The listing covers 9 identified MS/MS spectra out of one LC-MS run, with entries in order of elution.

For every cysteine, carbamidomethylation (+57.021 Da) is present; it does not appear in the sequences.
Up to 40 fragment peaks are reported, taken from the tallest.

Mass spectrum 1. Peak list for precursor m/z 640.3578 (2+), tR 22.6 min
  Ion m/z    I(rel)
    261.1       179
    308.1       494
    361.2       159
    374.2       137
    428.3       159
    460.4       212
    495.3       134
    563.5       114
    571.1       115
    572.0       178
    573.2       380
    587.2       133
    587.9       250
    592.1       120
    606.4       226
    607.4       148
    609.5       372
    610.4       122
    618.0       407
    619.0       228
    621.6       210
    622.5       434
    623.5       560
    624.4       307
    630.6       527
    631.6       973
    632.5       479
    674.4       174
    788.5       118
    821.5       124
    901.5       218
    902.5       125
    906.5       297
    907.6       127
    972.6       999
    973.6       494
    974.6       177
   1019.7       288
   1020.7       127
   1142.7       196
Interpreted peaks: 261.1 = y2, 374.2 = y3, 674.4 = y6, 901.5 = y8, 972.6 = y9, 1142.7 = y10, 572.0 = y10(2+), 308.1 = b2, 606.4 = b5, 906.5 = b8, 1019.7 = b9, 361.2 = b3-H2O, 631.6 = p-H2O(2+), 902.5 = y8 13C, 907.6 = b8 13C, 973.6 = y9 13C, 1020.7 = b9 13C
ID: HK[+42.0106]ANLTAQINK, probability 99%
Precursor error: -2.6 ppm

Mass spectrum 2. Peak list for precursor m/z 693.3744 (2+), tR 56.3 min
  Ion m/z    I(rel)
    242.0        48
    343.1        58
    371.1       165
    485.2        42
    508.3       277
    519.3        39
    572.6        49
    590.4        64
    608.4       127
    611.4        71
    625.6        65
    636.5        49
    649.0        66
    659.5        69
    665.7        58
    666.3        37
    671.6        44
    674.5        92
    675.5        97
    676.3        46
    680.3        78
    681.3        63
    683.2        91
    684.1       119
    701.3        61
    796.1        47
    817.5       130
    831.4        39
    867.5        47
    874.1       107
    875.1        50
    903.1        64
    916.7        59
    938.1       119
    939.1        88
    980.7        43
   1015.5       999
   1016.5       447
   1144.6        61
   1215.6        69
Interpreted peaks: 519.3 = y5, 590.4 = y6, 831.4 = y9, 1015.5 = y11, 508.3 = y11(2+), 1144.6 = y12, 1215.6 = y13, 608.4 = y13(2+), 242.0 = b3, 371.1 = b4, 683.2 = b8, 867.5 = b10, 666.3 = b8-NH3, 343.1 = a4, 684.1 = p-H2O(2+), 1016.5 = y11 13C
ID: AVAEPSGALALAGMK, probability 99%
Precursor error: -3.0 ppm

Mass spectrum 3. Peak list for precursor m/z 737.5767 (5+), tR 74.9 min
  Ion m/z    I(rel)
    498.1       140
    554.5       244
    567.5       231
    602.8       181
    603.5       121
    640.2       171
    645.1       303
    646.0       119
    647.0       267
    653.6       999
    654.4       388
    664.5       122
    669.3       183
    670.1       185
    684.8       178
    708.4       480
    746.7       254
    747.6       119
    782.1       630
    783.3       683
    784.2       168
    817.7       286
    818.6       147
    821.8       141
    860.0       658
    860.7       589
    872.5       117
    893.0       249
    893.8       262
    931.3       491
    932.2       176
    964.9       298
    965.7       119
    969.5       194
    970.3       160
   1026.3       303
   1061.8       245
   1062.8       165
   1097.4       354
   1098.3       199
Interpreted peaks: 653.6 = y11(2+), 782.1 = y13(2+), 817.7 = y14(2+), 783.3 = y20(3+), 860.0 = y22(3+), 893.0 = y23(3+), 554.5 = b10(2+), 669.3 = b12(2+), 969.5 = b17(2+), 1026.3 = b18(2+), 1061.8 = b19(2+), 708.4 = b19(3+), 1097.4 = b20(2+), 931.3 = y16(2+) or y24(3+)
ID: AKHPLFVTNVDDTRLDDIAAWTYRAPVEDQAR, probability 90%
Precursor error: -0.6 ppm

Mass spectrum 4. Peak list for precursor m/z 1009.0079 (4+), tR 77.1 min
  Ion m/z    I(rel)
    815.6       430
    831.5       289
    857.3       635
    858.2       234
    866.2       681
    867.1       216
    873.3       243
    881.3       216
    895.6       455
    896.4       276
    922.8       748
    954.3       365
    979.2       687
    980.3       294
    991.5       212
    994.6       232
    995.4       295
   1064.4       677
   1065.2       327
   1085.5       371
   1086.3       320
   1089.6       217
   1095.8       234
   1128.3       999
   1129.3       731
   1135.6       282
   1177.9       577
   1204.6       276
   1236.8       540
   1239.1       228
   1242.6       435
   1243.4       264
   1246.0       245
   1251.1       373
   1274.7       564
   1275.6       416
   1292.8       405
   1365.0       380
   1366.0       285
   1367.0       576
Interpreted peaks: 1064.4 = y19(2+), 1128.3 = y20(2+), 1177.9 = y21(2+), 1242.6 = y22(2+), 1292.8 = y23(2+), 1365.0 = y25(2+), 1274.7 = y35(3+), 1089.6 = b10, 1204.6 = b11, 954.3 = b18(2+), 1095.8 = b21(2+), 994.6 = b19-H2O(2+)
ID: IVSEFGRDANDTGSTEVQVALLTAQINHLQGHFAEHK, probability 90%
Precursor error: -1.6 ppm

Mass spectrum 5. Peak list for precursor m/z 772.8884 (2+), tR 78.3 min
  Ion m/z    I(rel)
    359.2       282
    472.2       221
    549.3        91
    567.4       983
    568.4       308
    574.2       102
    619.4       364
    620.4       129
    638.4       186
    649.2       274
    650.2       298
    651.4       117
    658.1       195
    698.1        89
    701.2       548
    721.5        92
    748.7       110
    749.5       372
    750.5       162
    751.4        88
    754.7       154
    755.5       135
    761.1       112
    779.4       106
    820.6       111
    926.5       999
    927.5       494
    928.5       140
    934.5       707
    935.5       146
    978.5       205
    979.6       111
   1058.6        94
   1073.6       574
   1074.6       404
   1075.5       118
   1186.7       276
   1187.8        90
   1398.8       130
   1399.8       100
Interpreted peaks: 567.4 = y4, 779.4 = y6, 926.5 = y7, 1073.6 = y8, 1186.7 = y9, 658.1 = y10(2+), 359.2 = b3, 472.2 = b4, 619.4 = b5, 978.5 = b8, 1398.8 = b11, 549.3 = y4-H2O, 1058.6 = b9-NH3, 568.4 = y4 13C, 620.4 = b5 13C, 927.5 = y7 13C, 979.6 = b8 13C, 1074.6 = y8 13C, 1187.8 = y9 13C, 1399.8 = b11 13C
ID: MVQLFFPDPWHK, probability 99%
Precursor error: -1.5 ppm

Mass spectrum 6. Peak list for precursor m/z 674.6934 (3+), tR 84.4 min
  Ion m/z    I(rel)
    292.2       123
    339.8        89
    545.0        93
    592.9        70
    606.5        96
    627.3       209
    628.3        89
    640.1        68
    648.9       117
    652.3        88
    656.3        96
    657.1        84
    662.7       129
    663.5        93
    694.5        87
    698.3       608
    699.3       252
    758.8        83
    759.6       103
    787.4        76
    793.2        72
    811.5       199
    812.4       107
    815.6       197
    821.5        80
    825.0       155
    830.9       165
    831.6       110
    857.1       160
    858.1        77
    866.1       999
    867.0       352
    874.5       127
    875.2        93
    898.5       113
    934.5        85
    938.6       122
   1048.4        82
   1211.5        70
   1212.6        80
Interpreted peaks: 627.3 = y5, 698.3 = y6, 811.5 = y7, 545.0 = y9(2+), 694.5 = y11(2+), 758.8 = y12(2+), 815.6 = y13(2+), 866.1 = y14(2+), 292.2 = b2, 821.5 = b6, 934.5 = b7, 1048.4 = b8, 1211.5 = b9, 606.5 = b9(2+), 662.7 = b10(2+), 938.6 = b15(2+), 857.1 = y14-H2O(2+), 628.3 = y5 13C, 699.3 = y6 13C, 812.4 = y7 13C
ID: YKTIEWLNYIATELHK, probability 85% / YKTLEWLNYIATELHK, probability 10%
Leucine and isoleucine cannot be told apart here.
Precursor error: -1.9 ppm

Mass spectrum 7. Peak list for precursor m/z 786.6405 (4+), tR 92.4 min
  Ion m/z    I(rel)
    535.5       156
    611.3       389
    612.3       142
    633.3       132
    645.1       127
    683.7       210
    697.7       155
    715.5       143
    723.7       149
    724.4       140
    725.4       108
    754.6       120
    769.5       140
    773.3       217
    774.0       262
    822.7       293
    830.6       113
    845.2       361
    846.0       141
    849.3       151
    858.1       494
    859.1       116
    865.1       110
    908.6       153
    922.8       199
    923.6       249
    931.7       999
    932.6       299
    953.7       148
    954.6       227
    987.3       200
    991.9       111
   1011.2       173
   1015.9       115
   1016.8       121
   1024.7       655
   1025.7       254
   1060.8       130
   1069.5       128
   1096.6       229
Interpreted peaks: 611.3 = y5, 822.7 = y14(2+), 858.1 = y15(2+), 931.7 = y16(2+), 908.6 = b8, 987.3 = b17(2+), 1060.8 = b18(2+), 845.2 = b22(3+), 1024.7 = y17(2+) or y9, 612.3 = y5 13C
ID: LGIVKPWNSTWFANTKEFADNLDSDFK, probability 99%
Precursor error: -2.3 ppm

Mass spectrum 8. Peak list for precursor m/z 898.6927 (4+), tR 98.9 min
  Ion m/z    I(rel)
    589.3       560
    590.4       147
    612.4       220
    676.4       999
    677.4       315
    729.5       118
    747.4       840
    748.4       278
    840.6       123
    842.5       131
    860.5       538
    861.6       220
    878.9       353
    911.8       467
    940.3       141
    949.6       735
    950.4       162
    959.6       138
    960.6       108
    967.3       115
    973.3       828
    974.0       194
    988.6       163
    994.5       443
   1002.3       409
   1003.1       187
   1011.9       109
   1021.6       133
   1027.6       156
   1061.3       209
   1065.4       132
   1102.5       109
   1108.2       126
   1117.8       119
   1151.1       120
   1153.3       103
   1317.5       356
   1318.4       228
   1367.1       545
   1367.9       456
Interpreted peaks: 589.3 = y5, 676.4 = y6, 747.4 = y7, 860.5 = y8, 959.6 = y9, 1061.3 = y19(2+), 994.5 = y27(3+), 1108.2 = y30(3+), 612.4 = b7, 949.6 = b19(2+), 1317.5 = b25(2+), 1367.1 = b26(2+), 911.8 = b26(3+), 842.5 = y8-H2O, 590.4 = y5 13C, 677.4 = y6 13C, 748.4 = y7 13C, 861.6 = y8 13C, 960.6 = y9 13C
ID: AAGAELVGMEDLADQIKKGEMNFDVVIASPDAMR, probability 90%
Precursor error: -0.1 ppm

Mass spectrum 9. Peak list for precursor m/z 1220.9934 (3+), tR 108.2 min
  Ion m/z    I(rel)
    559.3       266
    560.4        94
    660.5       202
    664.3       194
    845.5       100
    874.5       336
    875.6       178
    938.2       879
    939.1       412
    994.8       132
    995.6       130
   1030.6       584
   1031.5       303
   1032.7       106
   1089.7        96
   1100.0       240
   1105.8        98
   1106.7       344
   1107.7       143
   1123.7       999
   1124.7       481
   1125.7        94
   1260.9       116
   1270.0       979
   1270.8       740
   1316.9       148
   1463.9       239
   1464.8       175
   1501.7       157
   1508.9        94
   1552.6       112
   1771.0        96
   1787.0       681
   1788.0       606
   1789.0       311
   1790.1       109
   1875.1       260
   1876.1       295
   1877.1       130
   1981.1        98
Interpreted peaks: 559.3 = y5, 660.5 = y6, 874.5 = y8, 1030.6 = y10, 1501.7 = y15, 1875.1 = y18, 938.2 = y18(2+), 994.8 = y19(2+), 1100.0 = y21(2+), 1270.0 = y24(2+), 1123.7 = b10, 1463.9 = b13, 1787.0 = b16, 1260.9 = y24-H2O(2+), 1508.9 = y28-H2O(2+), 1106.7 = b10-NH3, 560.4 = y5 13C, 875.6 = y8 13C, 1031.5 = y10 13C, 1107.7 = b10-NH3 13C, 1124.7 = b10 13C, 1464.8 = b13 13C, 1788.0 = b16 13C, 1876.1 = y18 13C
ID: ITLQNGK[+42.0106]LNVPENPIIPYIEGDGIGVDVTPAMLK, probability 85% / [+42.0106]-ITLQNGKLNVPENPIIPYIEGDGIGVDVTPAMLK, probability 5%
The doubt is over which residue is modified.
Precursor error: +2.7 ppm

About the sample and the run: Digestion was done with trypsin. The measurements used LTQ Orbitrap Elite as the mass spectrometer and CID for fragmentation. Low-resolution MS/MS; allow 0.5 m/z on fragment masses.